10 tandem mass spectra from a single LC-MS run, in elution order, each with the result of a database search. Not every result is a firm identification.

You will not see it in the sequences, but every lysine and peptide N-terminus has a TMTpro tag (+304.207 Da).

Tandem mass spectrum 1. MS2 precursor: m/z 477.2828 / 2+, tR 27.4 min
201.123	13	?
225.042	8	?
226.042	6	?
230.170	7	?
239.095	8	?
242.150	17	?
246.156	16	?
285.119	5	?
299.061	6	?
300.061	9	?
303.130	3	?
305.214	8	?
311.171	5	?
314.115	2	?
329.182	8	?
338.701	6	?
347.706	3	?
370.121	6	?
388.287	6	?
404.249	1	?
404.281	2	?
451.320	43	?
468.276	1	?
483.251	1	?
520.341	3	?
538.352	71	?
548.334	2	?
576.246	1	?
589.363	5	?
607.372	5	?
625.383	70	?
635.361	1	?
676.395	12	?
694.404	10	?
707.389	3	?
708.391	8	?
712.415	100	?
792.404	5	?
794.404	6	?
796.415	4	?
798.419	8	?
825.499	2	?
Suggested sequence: no reliable match

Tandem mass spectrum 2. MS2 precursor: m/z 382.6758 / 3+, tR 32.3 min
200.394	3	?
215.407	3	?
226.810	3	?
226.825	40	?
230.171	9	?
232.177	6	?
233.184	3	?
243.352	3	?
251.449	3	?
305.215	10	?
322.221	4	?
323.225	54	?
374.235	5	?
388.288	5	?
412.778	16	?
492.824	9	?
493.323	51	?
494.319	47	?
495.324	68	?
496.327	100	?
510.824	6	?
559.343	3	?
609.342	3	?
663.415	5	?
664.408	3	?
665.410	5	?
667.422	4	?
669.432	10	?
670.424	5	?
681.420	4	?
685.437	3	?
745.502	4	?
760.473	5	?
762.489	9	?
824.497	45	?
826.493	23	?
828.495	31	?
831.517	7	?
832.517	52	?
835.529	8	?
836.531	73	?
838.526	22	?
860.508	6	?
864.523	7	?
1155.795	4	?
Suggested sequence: no reliable match

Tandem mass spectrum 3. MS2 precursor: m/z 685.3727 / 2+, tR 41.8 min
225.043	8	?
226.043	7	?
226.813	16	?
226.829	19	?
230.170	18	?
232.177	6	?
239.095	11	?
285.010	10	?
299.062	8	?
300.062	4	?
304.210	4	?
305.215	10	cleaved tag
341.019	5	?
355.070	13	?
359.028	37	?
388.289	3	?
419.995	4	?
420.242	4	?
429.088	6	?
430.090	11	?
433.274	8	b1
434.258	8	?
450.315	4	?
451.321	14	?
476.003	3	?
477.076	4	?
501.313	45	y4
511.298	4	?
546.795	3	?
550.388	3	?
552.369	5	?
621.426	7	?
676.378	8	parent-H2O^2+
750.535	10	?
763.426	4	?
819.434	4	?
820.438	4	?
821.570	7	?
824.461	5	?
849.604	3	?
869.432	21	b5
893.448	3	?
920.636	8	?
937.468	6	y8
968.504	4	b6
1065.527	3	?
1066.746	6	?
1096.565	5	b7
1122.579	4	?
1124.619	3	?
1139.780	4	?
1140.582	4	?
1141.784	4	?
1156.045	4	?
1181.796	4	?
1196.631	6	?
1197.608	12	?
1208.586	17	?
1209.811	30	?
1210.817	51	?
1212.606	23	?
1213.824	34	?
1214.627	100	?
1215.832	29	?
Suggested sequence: QYTGDVQVR (0.40)

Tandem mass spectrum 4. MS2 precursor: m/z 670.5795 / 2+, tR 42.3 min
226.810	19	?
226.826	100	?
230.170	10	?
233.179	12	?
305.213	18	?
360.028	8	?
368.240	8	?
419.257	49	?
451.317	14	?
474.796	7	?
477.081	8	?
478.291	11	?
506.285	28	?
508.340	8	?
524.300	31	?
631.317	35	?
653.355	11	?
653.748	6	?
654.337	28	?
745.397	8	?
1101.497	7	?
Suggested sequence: no peptide assigned

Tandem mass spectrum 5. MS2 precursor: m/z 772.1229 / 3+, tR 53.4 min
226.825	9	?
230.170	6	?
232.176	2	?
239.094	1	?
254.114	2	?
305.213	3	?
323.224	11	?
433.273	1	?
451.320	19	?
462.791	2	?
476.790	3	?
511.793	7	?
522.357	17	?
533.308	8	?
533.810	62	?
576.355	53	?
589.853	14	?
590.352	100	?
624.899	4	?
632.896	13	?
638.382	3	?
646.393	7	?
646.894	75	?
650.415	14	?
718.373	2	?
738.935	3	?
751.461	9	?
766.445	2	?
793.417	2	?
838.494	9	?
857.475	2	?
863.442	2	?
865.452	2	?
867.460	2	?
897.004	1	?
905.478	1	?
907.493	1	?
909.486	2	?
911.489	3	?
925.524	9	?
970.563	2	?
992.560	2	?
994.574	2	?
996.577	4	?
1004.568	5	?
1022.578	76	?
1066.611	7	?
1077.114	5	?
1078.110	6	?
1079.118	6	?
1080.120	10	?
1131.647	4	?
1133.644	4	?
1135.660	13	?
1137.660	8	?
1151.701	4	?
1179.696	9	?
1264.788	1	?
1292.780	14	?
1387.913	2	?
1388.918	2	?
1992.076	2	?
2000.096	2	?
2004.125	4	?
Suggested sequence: not identified

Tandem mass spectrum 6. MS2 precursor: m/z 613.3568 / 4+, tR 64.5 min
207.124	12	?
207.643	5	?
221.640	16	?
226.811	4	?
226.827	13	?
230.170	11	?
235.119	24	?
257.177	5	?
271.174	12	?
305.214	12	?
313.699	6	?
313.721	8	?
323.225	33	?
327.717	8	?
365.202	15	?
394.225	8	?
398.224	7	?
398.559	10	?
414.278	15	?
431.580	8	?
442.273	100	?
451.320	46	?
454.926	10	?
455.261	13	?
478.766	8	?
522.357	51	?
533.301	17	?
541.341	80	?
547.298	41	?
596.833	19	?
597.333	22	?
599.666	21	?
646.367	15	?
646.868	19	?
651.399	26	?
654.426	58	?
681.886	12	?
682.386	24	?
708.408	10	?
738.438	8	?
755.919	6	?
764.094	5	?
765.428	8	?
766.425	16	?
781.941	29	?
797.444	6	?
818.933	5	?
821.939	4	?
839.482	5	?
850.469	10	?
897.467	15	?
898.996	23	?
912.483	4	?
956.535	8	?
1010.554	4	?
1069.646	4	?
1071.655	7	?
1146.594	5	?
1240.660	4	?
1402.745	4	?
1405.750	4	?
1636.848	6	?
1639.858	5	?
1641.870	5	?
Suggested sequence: unidentified

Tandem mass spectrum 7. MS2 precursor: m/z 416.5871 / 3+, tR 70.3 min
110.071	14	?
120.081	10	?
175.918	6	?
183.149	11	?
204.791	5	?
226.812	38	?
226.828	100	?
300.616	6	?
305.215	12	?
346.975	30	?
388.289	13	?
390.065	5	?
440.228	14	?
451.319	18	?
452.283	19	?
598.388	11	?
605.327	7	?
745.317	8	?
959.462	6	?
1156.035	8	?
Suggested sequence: unidentified

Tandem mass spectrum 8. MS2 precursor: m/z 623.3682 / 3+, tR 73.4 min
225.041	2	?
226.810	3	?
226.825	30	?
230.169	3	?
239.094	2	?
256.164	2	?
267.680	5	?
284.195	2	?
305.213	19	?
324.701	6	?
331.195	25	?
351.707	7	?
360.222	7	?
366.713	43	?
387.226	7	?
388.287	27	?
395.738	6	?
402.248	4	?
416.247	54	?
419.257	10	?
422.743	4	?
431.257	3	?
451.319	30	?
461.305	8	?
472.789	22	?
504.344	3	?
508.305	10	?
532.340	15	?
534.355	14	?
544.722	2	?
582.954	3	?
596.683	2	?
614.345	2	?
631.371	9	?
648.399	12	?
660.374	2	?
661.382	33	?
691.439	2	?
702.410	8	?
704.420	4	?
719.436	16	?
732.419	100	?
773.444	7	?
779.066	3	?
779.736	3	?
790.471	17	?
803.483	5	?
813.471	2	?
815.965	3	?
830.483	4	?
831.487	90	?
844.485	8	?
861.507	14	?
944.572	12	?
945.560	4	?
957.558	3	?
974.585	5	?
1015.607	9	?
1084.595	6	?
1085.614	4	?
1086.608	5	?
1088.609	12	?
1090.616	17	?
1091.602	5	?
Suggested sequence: no confident match

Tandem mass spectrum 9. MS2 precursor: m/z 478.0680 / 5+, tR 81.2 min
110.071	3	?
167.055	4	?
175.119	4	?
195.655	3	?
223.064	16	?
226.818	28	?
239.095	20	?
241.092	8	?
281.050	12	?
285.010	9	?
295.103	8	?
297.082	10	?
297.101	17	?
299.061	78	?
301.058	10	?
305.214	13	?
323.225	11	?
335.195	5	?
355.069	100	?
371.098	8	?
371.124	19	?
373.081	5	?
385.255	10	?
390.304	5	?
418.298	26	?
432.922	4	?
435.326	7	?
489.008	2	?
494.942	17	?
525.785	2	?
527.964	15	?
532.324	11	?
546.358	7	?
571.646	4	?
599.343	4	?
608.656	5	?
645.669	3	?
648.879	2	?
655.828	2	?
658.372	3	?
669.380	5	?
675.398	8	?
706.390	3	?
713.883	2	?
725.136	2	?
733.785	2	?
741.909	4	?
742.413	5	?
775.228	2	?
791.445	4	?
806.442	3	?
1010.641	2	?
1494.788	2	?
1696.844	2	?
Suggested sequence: no peptide assigned

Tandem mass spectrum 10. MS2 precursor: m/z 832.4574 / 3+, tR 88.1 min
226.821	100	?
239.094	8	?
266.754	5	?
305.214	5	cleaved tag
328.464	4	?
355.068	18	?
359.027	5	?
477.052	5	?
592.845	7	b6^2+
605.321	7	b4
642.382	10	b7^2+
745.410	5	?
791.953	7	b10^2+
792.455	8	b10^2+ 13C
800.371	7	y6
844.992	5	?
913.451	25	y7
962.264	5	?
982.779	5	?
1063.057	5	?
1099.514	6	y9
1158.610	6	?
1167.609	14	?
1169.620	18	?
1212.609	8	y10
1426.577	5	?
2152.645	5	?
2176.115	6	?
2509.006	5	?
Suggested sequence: GAGDKFVIADLPFMSYR (0.90)
PTMs: only the fixed ones; Mass error: -1.4 ppm; Matched intensity: 29%; Protein: 3-methyl-2-oxobutanoate hydroxymethyltransferase (panB, Q6MHI3); Species: Bdellovibrio bacteriovorus

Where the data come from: The sample under study is from Bdellovibrio bacteriovorus HD100. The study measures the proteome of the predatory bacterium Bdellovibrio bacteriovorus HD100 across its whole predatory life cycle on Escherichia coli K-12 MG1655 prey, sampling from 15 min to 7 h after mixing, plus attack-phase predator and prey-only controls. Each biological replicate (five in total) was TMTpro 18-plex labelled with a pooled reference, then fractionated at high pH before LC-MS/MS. Sample conditions: strain: HD100 and K-12 MG1655; material: cell pellet; genotype: wild type; medium: Ca/HEPES buffer. The proteins had been digested by trypsin. Analysis was carried out on Orbitrap Fusion Lumos.